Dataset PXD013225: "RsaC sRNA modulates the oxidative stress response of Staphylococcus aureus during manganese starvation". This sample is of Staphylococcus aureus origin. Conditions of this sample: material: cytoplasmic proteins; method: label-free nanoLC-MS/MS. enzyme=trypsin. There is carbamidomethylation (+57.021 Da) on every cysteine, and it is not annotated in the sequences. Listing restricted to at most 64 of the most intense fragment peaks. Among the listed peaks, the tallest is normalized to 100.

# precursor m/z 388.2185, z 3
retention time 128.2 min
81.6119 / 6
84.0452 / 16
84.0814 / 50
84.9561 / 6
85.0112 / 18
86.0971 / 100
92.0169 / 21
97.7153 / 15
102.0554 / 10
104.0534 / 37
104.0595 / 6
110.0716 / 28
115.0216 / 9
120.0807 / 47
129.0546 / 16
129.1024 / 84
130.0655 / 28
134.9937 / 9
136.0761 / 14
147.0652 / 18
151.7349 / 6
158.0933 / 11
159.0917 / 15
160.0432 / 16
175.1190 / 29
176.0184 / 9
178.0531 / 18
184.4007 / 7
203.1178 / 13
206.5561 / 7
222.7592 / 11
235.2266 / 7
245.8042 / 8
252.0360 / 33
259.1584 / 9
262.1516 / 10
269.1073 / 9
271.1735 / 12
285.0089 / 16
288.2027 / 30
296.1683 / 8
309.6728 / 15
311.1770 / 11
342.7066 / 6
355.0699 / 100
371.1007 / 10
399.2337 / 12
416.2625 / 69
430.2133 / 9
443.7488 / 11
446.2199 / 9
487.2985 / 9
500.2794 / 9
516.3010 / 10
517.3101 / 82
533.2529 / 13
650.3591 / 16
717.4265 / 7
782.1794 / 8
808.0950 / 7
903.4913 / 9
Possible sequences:
1) MKWSITQIR | 50%
2) MKWSITQLR | 50%
The I/L forms fit the peaks equally well.
Observed mass: 1161.634 Da
What each peak is, taking the likeliest candidate:
* 84.0452 = imm. Q-NH3
* 84.0814 = imm. K-NH3
* 86.0971 = imm. L/I
* 104.0534 = imm. M
* 158.0933 = y1-NH3
* 159.0917 = imm. W
* 175.1190 = y1
* 259.1584 = y4++
* 271.1735 = y2-NH3
* 288.2027 = y2
* 399.2337 = y3-NH3
* 416.2625 = y3
* 443.7488 = y7-NH3++
* 446.2199 = b3
* 500.2794 = y4-NH3
* 516.3010 = y8++
* 517.3101 = y4
* 533.2529 = b4
* 717.4265 = y6